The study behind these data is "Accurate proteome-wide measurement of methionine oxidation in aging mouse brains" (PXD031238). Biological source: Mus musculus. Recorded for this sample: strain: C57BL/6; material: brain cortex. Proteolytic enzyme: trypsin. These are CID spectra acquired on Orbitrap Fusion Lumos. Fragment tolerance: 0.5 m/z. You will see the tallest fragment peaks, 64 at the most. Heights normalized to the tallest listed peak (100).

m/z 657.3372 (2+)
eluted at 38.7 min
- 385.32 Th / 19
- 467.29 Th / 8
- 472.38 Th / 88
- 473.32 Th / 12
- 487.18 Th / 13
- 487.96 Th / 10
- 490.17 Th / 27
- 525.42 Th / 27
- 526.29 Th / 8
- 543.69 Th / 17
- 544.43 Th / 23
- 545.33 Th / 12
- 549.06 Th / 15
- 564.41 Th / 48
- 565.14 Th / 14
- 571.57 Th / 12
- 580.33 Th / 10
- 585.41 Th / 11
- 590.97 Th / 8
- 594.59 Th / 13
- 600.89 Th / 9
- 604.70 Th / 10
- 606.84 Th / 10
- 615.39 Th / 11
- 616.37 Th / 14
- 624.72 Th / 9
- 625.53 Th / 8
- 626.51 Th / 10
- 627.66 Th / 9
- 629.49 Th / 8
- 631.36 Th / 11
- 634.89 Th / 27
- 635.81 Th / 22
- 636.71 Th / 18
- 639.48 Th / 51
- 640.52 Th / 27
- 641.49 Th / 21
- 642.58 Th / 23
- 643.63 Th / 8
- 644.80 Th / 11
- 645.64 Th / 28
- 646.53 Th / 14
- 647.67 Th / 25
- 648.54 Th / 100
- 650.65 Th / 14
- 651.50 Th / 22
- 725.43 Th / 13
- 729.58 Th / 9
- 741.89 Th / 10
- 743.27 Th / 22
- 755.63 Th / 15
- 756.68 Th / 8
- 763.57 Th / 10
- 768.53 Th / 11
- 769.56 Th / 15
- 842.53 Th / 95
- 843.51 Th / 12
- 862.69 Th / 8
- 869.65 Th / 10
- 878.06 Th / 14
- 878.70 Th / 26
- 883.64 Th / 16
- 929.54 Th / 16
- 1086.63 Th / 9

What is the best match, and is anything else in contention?
1) (pyro)-QEVTGSSAVSPIR [probable, 95%]

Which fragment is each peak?
648.54  precursor-H2O^2
842.53  b9
472.38  y4
642.58  y6
385.32  y3
929.54  b10
725.43  b8-H2O
571.57  y5
843.51  b9 M+1
473.32  y4 M+1
585.41  b6
729.58  y7
643.63  y6 M+1

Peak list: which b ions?
b6, b9 and b10.